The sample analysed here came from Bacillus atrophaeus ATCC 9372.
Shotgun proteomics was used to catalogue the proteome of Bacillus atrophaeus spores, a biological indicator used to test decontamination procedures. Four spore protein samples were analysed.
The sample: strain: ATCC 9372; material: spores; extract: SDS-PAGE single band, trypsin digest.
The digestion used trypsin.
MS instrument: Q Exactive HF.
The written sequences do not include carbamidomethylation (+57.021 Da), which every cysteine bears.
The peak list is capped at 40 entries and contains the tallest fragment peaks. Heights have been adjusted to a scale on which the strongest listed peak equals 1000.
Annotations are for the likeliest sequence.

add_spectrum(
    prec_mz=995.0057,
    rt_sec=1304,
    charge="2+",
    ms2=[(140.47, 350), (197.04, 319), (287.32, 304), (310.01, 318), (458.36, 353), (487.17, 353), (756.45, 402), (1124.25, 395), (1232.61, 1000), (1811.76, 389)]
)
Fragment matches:
756.45	y(6)
1232.61	y(10)
Leading candidate: ENQEKKPYTDQPDIKR 60%